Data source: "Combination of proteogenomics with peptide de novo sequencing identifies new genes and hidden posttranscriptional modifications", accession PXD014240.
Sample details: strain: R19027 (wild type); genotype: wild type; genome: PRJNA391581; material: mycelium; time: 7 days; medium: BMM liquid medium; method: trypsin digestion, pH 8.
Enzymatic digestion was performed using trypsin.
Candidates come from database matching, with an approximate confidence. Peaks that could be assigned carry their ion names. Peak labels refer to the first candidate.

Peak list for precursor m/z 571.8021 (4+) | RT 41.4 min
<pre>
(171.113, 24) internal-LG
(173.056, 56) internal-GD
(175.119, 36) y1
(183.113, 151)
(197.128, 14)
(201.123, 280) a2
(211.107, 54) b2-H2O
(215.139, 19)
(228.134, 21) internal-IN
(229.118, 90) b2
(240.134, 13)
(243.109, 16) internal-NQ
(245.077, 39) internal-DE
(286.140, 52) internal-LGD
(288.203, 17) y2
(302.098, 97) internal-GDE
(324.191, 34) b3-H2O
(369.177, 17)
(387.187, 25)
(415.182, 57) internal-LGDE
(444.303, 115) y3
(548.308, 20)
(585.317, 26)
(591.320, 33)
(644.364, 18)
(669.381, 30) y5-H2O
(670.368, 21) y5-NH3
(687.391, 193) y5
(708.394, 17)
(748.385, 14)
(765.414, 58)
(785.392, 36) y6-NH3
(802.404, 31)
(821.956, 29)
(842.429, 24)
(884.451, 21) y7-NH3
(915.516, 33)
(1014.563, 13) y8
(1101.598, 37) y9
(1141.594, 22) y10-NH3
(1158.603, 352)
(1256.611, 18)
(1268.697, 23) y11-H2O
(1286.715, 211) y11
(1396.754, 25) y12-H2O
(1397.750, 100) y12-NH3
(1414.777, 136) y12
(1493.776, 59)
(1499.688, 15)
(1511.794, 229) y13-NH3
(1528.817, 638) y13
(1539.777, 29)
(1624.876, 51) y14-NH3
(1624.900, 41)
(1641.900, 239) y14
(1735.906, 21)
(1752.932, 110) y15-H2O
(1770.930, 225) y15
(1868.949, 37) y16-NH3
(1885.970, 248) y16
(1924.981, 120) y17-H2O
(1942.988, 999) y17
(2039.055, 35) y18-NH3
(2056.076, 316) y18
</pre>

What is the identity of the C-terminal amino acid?
Arginine (R)

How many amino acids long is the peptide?
20 amino acid residues.

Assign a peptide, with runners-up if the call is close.
* EVLGDEINQKGSLVDQDRLR (prob. 99%)